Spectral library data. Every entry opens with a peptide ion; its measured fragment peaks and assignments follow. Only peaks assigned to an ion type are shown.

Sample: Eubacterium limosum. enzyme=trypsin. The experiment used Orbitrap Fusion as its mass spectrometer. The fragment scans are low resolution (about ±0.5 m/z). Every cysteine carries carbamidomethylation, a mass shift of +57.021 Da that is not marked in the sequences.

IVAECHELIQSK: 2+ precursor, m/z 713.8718
345.22   14 [y3-17]
362.19   7 [y3]
507.90   15 [y8^2+]
608.00   100 [y10^2+]
657.66   19 [y11^2+]
705.23   26 [precursor-18^2+]
854.46   15 [y7]
952.62   14 [b8]
1014.61   18 [y8]
1065.63   23 [b9]
1066.68   11 [b9 isotope]
1143.55   9 [y9]
1193.66   24 [b10]
1214.59   29 [y10]
1280.86   8 [b11]
Estimated confidence: very high

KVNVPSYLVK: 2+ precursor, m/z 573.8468
441.38   14 [b4]
521.48   100 [b5-17]
522.39   20 [y4]
565.20   47 [precursor-18^2+]
706.47   44 [y6]
707.47   20 [y6 isotope]
919.55   29 [y8]
920.56   17 [y8 isotope]
1018.66   26 [y9]
1019.71   16 [y9 isotope]
Estimated confidence: very high

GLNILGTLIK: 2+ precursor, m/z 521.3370
260.11   10 [y2]
285.23   12 [b3]
370.28   13 [a4]
398.19   32 [b4]
399.15   7 [b4 isotope]
436.48   19 [y8^2+]
474.33   15 [y4]
511.35   78 [b5]
531.34   100 [y5]
532.36   29 [y5 isotope]
568.29   12 [b6]
644.44   68 [y6]
645.56   23 [y6 isotope]
757.51   11 [y7]
782.41   50 [b8]
871.64   27 [y8]
872.57   9 [y8 isotope]
895.59   41 [b9]
896.56   18 [b9 isotope]
Estimated confidence: very high

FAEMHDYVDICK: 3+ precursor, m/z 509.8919
191.16   12 [a2]
219.15   12 [b2]
348.14   3 [b3]
366.33   4 [b6^2+]
403.37   9 [y3-17]
420.30   7 [y3]
525.32   3 [y8^2+]
535.34   17 [y4]
536.27   5 [y4 isotope]
590.99   17 [y9^2+]
634.40   8 [y5]
646.51   38 [y10-18^2+]
655.50   100 [y10^2+]
691.03   59 [y11^2+]
Estimated confidence: very high